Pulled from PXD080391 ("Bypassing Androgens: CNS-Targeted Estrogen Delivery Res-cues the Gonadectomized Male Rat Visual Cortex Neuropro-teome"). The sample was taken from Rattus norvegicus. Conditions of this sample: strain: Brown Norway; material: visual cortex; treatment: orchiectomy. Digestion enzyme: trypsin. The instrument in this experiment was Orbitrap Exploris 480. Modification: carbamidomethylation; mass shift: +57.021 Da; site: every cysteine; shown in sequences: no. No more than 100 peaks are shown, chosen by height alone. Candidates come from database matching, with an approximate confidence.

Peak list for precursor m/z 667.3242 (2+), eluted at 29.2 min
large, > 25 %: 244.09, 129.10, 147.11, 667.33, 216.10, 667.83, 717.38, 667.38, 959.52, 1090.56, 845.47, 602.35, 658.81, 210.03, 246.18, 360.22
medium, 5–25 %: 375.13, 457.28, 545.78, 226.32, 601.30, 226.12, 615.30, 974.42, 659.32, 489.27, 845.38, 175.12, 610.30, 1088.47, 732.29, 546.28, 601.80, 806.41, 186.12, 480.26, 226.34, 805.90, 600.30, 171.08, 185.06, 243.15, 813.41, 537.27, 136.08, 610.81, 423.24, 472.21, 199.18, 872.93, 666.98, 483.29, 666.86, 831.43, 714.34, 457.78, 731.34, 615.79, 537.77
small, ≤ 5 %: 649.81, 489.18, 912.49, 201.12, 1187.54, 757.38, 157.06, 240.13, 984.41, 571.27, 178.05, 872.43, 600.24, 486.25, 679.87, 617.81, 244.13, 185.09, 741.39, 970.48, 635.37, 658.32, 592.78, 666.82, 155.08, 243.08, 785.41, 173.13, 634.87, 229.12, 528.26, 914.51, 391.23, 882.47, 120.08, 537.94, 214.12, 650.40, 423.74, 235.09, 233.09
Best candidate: NEMNKDLENVK
Est. probability: 99%
Molecular formula: C54H92N16O21S; Mass error: -0.4 ppm; Intensity explained: 71%; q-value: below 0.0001; Protein match: Apolipoprotein A-I (Apoa1, P04639); Order not fixed by the main ion series: none
Peak assignments: 147.11: y1 +K, 246.18: y2 +V, 360.22: y3 +N, 489.27: y4 +E, 602.35: y5 +L, 717.38: y6 +D, 845.47: y7 +K, 423.24: y7^2, 959.52: y8 +N, 480.26: y8^2, 1090.56: y9 +M, 545.78: y9^2, 610.30: y10^2 +E, 244.09: b2 +NE, 375.13: b3 +M, 489.18: b4 +N, 732.29: b6 +KD, 845.38: b7 +L, 974.42: b8 +E, 1088.47: b9 +N, 1187.54: b10 +V, 129.10: y1-18, 537.27: y9-17^2, 601.30: y10-18^2, 600.24: b5-17, 216.10: a2, 658.32: precursor-18^2, 658.81: precursor-17^2, 667.33: precursor^2, 186.12: NV-28 internal, 201.12: DL-28 internal, 214.12: NV internal, 229.12: DL internal, 243.15: NK internal, 244.13: KD internal, 472.21: DLEN internal, 486.25: KDLE internal, 423.74: y7^2 iso1, 537.77: y9-17^2 iso1, 546.28: y9^2 iso1, 601.80: y10-18^2 iso1, 610.81: y10^2 iso1, 659.32: precursor-17^2 iso1, 667.83: precursor^2 iso1